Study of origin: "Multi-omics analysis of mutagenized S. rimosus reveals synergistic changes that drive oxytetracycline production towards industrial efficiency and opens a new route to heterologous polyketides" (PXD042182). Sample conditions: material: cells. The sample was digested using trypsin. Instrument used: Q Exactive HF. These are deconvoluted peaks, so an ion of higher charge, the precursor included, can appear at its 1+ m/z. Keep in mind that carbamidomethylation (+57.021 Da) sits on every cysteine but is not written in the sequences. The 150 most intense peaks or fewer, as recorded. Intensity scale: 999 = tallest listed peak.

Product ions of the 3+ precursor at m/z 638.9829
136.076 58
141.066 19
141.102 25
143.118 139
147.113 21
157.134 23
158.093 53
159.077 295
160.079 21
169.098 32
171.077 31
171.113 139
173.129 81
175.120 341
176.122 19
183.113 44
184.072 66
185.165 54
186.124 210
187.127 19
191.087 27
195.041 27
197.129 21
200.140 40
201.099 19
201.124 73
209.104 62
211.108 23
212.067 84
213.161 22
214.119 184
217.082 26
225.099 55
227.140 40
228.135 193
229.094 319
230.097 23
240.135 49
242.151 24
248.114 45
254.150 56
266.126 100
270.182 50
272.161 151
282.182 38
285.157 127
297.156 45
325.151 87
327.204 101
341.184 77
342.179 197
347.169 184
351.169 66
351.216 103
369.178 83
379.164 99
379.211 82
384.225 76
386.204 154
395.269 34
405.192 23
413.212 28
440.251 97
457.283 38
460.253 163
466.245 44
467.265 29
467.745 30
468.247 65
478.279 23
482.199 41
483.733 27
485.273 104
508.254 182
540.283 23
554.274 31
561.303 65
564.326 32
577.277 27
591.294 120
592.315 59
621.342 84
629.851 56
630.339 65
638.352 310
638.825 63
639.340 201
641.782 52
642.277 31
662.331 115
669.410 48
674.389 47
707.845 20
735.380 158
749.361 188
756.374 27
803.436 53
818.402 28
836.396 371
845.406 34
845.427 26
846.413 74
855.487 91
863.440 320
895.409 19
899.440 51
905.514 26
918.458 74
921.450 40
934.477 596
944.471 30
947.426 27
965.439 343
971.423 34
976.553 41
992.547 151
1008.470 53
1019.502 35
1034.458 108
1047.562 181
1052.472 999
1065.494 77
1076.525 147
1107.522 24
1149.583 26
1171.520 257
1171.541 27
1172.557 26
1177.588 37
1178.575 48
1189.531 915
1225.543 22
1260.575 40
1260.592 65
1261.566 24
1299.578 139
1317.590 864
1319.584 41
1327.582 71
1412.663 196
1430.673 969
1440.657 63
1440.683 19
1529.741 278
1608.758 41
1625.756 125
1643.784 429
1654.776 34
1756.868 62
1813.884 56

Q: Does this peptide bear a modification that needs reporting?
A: No reportable modification.

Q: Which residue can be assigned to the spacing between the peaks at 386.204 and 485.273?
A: A difference of 99.069 is observed; it matches valine (V), residue mass 99.068.

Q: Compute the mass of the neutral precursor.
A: Evaluating 3 × (m/z − 1.00728) gives 1913.927 Da.

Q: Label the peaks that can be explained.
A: 175.120 (y1+) | 347.169 (y3+) | 460.253 (y4+) | 591.294 (y5+) | 662.331 (y6+) | 749.361 (y7+) | 836.396 (y8+) | 965.439 (y9+) | 1052.472 (y10+) | 1189.531 (y11+) | 1260.575 (y12+) | 1317.590 (y13+) | 1430.673 (y14+) | 1529.741 (y15+) | 1643.784 (y16+) | 1756.868 (y17+) | 1813.884 (y18+) | 159.077 (b2+) | 272.161 (b3+) | 386.204 (b4+) | 485.273 (b5+) | 540.283 (b11++) | 158.093 (y1-NH3+) | 947.426 (y9-H2O+) | 1034.458 (y10-H2O+) | 1171.520 (y11-H2O+) | 1299.578 (y13-H2O+) | 1412.663 (y14-H2O+) | 756.374 (y15-H2O++) | 141.066 (b2-H2O+) | 254.150 (b3-H2O+) | 369.178 (b4-NH3+) | 467.265 (b5-H2O+) | 468.247 (b5-NH3+) | 143.118 (internal GL-CO) | 171.113 (internal GL) | 185.165 (internal VI-CO) | 186.124 (internal NV-CO) | 200.140 (internal LN-CO) | 209.104 (internal AH) | 213.161 (internal VI) | 214.119 (internal NV) | 217.082 (internal SE) | 225.099 (internal HS) | 228.135 (internal LN) | 242.151 (internal IGA) | 266.126 (internal GAH) | 270.182 (internal VIG) | 285.157 (internal GLN) | 327.204 (internal LNV) | 379.211 (internal IGAH) | 384.225 (internal GLNV) | 160.079 (b2+ M+1) | 176.122 (y1+ M+1) | 187.127 (internal NV-CO M+1)

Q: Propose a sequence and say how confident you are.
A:
* TGLNVIGAHSESSAMIGDR (confidence 0.99)

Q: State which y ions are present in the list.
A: y1, y3, y4, y5, y6, y7, y8, y9, y10, y11, y12, y13, y14, y15, y16, y17 and y18.

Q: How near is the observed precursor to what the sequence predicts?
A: The error is +0.2 ppm, given a calculated m/z of 638.9828.

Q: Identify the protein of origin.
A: Ribonucleotide monophosphatase NagD (nagD, A0ABY3ZAY2), residues 192 to 210.